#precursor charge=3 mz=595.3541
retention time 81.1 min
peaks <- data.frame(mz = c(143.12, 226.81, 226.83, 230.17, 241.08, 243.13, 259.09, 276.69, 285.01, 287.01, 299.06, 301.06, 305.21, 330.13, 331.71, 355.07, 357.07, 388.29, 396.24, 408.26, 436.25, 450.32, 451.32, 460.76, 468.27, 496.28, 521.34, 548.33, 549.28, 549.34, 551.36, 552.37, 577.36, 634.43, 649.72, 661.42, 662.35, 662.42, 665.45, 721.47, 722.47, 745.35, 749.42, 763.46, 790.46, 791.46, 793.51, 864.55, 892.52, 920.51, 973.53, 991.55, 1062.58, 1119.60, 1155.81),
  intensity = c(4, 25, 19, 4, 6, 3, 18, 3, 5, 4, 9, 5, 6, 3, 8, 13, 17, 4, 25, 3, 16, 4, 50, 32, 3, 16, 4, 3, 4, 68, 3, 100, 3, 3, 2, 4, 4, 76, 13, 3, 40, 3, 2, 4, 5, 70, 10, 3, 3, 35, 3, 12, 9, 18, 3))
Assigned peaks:
241.08  int(EE-H2O)
243.13  int(IE)
259.09  int(EE)
276.69  y_2++
305.21  cleaved tag
330.13  int(EEA)
408.26  a_1+
436.25  b_1+
451.32  y_1+
521.34  a_2+
549.34  b_2+
552.37  y_2+
634.43  a_3+
662.42  b_3+
665.45  y_3+
722.47  y_4+
763.46  a_4+
791.46  b_4+
793.51  y_5+
864.55  y_6+
892.52  parent++
920.51  b_5+
973.53  b_6-H2O+
991.55  b_6+
1062.58  b_7+
1119.60  b_8+
Likeliest peptide: (tmtpro)-MLIEEAAGITK(tmtpro) - very strong
Modified residues: a TMTpro tag on the N-terminus and a TMTpro tag on K11 | Elemental formula: C67[13C]14H140N14[15N]4O23S | Monoisotopic mass: 1783.0411 Da | Precursor mass error: -0.3 ppm | Bonds covered: 10 of 10 | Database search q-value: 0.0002 | Observed mass: 1783.040 Da | Residues whose order the peaks leave open: none

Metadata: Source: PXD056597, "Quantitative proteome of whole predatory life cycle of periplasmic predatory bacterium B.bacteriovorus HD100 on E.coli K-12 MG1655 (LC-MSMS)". The sample is from Bdellovibrio bacteriovorus HD100. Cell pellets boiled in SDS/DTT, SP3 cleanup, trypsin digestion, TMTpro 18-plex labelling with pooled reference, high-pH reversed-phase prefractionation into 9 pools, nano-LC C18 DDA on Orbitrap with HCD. Recorded for this sample: strain: HD100 and K-12 MG1655; material: cell pellet; genotype: wild type; medium: Ca/HEPES buffer. The protein sample was treated with trypsin for digestion. Spectra were acquired on Orbitrap Fusion Lumos.